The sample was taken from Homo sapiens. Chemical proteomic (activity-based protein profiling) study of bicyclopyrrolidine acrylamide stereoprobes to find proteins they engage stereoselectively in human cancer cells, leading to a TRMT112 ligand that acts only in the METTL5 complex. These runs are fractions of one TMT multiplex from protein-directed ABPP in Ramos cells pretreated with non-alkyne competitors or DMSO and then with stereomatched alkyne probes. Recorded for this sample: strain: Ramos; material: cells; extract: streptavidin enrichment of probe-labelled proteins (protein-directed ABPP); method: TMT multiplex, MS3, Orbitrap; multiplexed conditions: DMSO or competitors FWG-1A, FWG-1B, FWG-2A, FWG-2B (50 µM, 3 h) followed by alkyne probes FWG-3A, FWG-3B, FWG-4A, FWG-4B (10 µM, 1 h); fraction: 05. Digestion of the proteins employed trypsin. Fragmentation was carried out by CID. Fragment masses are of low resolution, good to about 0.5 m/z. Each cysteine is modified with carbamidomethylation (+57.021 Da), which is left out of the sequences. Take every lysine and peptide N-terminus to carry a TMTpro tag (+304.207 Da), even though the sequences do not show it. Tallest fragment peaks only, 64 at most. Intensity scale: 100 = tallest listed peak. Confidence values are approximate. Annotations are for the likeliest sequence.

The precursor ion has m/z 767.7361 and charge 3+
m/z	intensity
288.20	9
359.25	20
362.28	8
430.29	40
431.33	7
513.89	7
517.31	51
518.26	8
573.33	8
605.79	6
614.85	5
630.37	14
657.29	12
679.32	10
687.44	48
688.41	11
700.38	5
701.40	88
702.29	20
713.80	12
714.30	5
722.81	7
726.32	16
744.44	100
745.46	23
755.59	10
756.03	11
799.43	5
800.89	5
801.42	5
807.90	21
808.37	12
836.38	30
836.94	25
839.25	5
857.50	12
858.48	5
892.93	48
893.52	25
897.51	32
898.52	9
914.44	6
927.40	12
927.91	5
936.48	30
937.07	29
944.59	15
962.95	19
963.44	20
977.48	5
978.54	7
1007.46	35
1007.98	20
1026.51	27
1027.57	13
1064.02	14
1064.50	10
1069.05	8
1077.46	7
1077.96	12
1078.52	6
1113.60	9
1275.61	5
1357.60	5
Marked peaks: y(2) +LR at 288.20, y(3) +A at 359.25, y(4) +A at 430.29, y(5) +S at 517.31, y(6) +L at 630.37, y(7) +G at 687.44, y(8) +G at 744.44, y(9) +L at 857.50, y(10) +S at 944.59, y(13) +SDE at 1275.61, y(16) 2+ +PVE at 800.89, b(1) +G at 362.28, b(3) +PN at 573.33, b(4) +Q at 701.40, b(6) +PV at 897.51, b(7) +E at 1026.51, b(8) +S at 1113.60, b(9) 2+ +D at 614.85, b(10) +E at 1357.60, b(10) 2+ at 679.32, b(11) 2+ +S at 722.81, b(13) 2+ +LG at 807.90, b(14) 2+ +G at 836.38, b(15) 2+ +L at 892.93, b(16) 2+ +S at 936.48, b(18) 2+ +AA at 1007.46, b(19) 2+ +L at 1064.02, b(11)-H2O 2+ at 713.80, b(17)-H2O 2+ at 962.95, y(5) isotope at 518.26, y(7) isotope at 688.41, b(4) isotope at 702.29, y(8) isotope at 745.46, y(9) isotope at 858.48, b(6) isotope at 898.52, b(7) isotope at 1027.57
Plausible peptides:
1. GPNQPVESDESLGGLSAALR (confident, 99%)
Elemental formula: C91[13C]7H162N26[15N]2O35; Mass error: -3.0 ppm; Share of listed intensity explained: 73%; From protein: Interleukin-1 receptor-associated kinase 1 (IRAK1, P51617); Protein positions: 581-600; Organism: Homo sapiens; Measured neutral mass: 2300.186 Da; Stretches of unproven order: P2-N3, P5-V6